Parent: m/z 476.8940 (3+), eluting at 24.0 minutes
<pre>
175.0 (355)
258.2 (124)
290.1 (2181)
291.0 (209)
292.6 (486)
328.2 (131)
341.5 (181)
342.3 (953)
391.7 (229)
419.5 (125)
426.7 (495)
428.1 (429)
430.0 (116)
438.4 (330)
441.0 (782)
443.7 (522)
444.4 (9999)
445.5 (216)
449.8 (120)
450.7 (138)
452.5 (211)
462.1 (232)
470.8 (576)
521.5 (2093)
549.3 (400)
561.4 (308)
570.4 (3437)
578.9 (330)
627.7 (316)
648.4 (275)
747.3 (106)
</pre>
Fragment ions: 175.0 -> y1+; 290.1 -> y2+; 462.1 -> y4+; 549.3 -> y5+; 648.4 -> y6+; 747.3 -> y7+; 441.0 -> b5++; 570.4 -> b8++; 627.7 -> b9++; 292.6 -> b3-H3PO4++; 342.3 -> b4-H3PO4++; 391.7 -> b5-H3PO4++; 521.5 -> b8-H3PO4++; 561.4 -> b8-H2O++; 578.9 -> b9-H3PO4++; 444.4 -> precursor-H3PO4+++
Peptide: (+229.16)-RES(+79.97)VVSGDDR (near certain, 99%)
Modifications: a TMT 6/10/11-plex tag on the N-terminus and phosphorylation on S3; Calculated monoisotopic mass: 1427.6609 Da; Share of listed intensity explained: 85%; Backbone bonds with an ion: 6 of 9; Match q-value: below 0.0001; Protein: Microtubule-associated protein 1B (Map1b, P14873); Residues: 987-996; Species: Mus musculus; Order taken from the database: R1-S3, G7-D8

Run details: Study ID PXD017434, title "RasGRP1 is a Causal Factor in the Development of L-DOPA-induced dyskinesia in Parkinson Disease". The sample was taken from Mus musculus. The study asks how striatal RasGRP1 contributes to L-DOPA-induced dyskinesia in a 6-hydroxydopamine lesioned mouse model of Parkinson disease. Striatum from wild type and RasGRP1 knockout mice treated with L-DOPA was analysed by TMT-labelled phosphoproteomics, with both genotypes multiplexed in each plex. The protease here was trypsin. Tandem mass spectra were obtained on Orbitrap Fusion by means of CID fragmentation. Fragment m/z values are accurate only to about 0.5.